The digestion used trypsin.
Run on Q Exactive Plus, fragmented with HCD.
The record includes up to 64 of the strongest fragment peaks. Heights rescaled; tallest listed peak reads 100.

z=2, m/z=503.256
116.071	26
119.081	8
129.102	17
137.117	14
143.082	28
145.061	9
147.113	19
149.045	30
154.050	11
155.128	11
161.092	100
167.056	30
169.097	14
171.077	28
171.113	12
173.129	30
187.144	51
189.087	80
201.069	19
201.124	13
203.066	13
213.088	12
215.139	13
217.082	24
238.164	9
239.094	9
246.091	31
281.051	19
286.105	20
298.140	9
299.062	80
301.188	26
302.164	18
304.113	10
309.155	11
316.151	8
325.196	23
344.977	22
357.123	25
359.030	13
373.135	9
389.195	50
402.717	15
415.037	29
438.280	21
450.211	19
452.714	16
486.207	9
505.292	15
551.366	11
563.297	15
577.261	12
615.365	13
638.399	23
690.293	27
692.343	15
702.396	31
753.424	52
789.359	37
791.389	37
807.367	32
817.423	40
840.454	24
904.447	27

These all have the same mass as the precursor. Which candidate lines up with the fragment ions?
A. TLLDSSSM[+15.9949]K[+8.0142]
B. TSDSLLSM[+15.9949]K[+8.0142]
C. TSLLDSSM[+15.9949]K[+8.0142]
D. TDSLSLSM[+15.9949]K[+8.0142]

Choice B (TSDSLLSM[+15.9949]K[+8.0142]). Matched b and y ions: 5 for A, 9 for B, 6 for C and 7 for D.

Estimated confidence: 99%
Peak annotations: y1-18 at 137.117, y1 at 155.128, a2 at 161.092, b2-18 at 171.077, b2 at 189.087, y2-64 at 238.164, b3-18 at 286.105, int DSL-18 at 298.140, y2 at 302.164, b3 at 304.113, int DSL at 316.151, y3-64 at 325.196, b4-18 at 373.135, y3 at 389.195, y4-64 at 438.280, y5-64 at 551.366, y5 at 615.365, y6-64 at 638.399, y6 at 702.396, y7-64 at 753.424, y7 at 817.423, y8-64 at 840.454, y8 at 904.447